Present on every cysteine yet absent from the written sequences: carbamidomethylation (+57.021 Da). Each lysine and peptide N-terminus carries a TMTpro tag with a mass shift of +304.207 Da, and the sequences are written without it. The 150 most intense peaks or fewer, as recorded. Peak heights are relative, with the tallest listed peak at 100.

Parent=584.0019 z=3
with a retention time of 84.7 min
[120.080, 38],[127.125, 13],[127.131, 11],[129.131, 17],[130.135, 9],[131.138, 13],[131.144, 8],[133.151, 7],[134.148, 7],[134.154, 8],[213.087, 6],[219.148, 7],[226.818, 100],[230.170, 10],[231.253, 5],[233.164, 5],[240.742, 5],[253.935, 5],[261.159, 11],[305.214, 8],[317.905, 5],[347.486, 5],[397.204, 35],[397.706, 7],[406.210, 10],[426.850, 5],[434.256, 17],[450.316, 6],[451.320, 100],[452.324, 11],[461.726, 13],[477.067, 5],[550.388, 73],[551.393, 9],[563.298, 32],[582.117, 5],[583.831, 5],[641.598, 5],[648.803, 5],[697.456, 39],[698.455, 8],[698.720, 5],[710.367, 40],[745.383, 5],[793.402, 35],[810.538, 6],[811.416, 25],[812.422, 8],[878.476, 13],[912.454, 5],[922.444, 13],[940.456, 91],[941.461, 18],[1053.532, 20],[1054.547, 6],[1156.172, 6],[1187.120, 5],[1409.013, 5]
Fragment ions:
| m/z | ion |
|---|---|
| 120.080 | imm. F |
| 127.125 | reporter |
| 127.131 | reporter |
| 129.131 | reporter |
| 130.135 | reporter |
| 131.138 | reporter |
| 131.144 | reporter |
| 133.151 | reporter |
| 134.148 | reporter |
| 134.154 | reporter |
| 233.164 | int. LF-CO |
| 261.159 | int. LF |
| 305.214 | cleaved tag |
| 434.256 | b1 |
| 451.320 | y1 |
| 452.324 | y1 isotope |
| 550.388 | y2 |
| 551.393 | y2 isotope |
| 563.298 | b2 |
| 697.456 | y3 |
| 698.455 | y3 isotope |
| 710.367 | b3 |
| 793.402 | b4-H2O |
| 810.538 | y4 |
| 811.416 | b4 |
| 812.422 | b4 isotope |
| 922.444 | b5-H2O |
| 940.456 | b5 |
| 941.461 | b5 isotope |
| 1053.532 | b6 |
Proposed sequence: Q(deam)EFTELFVK, 99%
Elemental formula: C70[13C]14H130N12[15N]4O23 | Monoisotopic mass: 1748.9846 Da | Mass error: -0.4 ppm | Explained intensity: 70% | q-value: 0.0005 | From protein: Large ribosomal subunit protein bL21 (rplU, Q6MGS3) | Location: 90-98 | Organism: Bdellovibrio bacteriovorus | Residues the ladder does not order: none

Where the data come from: Proteins were cut into peptides with trypsin. The data come from Orbitrap Fusion Lumos.